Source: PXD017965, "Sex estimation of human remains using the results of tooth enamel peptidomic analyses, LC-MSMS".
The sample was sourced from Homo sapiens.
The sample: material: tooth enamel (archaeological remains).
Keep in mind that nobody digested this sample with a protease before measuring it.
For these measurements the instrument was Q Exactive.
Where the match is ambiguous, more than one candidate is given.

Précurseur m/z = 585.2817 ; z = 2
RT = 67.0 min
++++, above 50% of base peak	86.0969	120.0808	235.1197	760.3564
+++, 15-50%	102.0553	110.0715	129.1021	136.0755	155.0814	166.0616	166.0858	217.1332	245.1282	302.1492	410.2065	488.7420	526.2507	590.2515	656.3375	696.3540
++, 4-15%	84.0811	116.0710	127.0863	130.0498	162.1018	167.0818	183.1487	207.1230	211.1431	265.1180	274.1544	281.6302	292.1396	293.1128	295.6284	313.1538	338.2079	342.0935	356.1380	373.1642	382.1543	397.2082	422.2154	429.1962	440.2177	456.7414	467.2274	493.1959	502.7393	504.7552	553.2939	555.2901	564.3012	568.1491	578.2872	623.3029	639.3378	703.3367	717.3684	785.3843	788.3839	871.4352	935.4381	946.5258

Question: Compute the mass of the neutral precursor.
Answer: 1168.549 Da, where the mass equals 2 times (m/z − 1.00728).

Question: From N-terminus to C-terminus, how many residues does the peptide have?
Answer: Number of residues: 10.

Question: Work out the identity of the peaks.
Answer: 86.0969 imm(L/I); 120.0808 imm(F); 235.1197 b2; 760.3564 b7; 110.0715 imm(H); 155.0814 internal GP; 217.1332 internal PF-CO; 696.3540 b7-CH4SO; 245.1282 internal PF; 590.2515 b5; 526.2507 b5-CH4SO; 166.0858 y1; 410.2065 y3; 302.1492 internal GPF; 313.1538 y2; 207.1230 a2; 356.1380 internal HM[Oxidation]A; 127.0863 internal GP-CO; 467.2274 y4; 639.3378 b6-CH4SO; 493.1959 internal HM[Oxidation]AH; 295.6284 b5 2+; 935.4381 y8; 717.3684 y6; 703.3367 b6; 382.1543 b3; 502.7393 b9 2+

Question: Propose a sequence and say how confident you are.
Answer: PHM[Oxidation]AHLGPFF - secure, 99%

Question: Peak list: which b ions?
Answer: b2, b3, b5, b6, b7 and b9.

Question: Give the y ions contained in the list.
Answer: y1, y2, y3, y4, y6 and y8.

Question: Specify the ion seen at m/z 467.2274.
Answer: What appears at m/z 467.2274 is y4, namely the last 4 residues (GPFF), charge 1+.

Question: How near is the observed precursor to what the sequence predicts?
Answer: The m/z calculates to 585.2817, so the error is +0.1 ppm.